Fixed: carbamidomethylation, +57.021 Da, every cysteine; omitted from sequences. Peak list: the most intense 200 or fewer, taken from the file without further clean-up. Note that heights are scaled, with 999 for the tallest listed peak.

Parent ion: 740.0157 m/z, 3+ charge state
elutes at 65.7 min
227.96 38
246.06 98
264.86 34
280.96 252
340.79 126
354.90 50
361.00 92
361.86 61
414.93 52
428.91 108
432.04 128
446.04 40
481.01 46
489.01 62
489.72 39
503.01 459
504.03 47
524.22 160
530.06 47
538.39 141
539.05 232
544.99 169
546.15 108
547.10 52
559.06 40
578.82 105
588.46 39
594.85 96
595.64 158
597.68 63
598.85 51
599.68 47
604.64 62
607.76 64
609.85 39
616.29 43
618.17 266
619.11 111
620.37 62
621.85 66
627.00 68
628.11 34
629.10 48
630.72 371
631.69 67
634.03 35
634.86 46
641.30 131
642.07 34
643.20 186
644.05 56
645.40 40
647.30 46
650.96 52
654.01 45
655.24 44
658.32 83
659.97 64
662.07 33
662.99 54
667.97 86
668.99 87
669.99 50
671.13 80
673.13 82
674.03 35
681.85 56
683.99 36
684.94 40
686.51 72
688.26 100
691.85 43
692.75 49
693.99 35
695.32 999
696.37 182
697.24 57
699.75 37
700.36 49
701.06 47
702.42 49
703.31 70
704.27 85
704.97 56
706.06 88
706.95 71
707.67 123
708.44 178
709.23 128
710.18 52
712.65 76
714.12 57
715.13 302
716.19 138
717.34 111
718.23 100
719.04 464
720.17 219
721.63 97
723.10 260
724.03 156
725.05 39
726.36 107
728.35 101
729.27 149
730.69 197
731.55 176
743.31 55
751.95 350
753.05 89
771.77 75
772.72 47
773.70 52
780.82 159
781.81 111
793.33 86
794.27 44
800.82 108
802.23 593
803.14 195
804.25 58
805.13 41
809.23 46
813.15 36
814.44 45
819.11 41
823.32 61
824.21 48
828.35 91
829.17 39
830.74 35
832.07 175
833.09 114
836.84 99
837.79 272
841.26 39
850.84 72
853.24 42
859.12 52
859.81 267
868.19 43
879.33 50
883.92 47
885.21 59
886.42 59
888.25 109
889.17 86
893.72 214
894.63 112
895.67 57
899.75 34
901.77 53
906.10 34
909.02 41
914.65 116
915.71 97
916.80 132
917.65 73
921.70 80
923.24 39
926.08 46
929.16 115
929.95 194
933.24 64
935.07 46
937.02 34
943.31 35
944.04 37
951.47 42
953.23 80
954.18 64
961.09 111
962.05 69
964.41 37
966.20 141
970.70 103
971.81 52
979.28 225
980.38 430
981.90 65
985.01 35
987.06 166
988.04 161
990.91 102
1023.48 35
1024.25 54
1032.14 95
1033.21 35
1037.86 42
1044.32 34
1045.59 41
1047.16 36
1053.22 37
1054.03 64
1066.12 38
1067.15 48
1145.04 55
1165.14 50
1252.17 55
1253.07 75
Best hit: IM[+15.9949]EIDEHIGCAMSGLIADAR
Probability: 99%
Modifications: oxidation on M2 | Monoisotopic mass: 2217.0228 Da | Order not shown by the fragments: I1-D5, E6-H7, I8-A11, A19-R20
Peaks accounted for: 246.06: y2, 361.00: y3, 432.04: y4, 503.01: b4 or y10++, 544.99: y5, 618.17: b5, 619.11: b5 M+1, 643.20: b11++, 658.32: y6, 667.97: y13++, 715.13: y7, 716.19: y7 M+1, 751.95: b13++, 780.82: b14++, 800.82: y15++, 802.23: y8, 803.14: y8 M+1, 893.72: b16++, 929.16: b17++, 933.24: y9, 979.28: y18++ or b8-H2O, 987.06: b18++

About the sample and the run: The peptides come from proteins digested with trypsin. Method used for fragmentation: CID. Expect fragment mass errors of up to 0.5 m/z.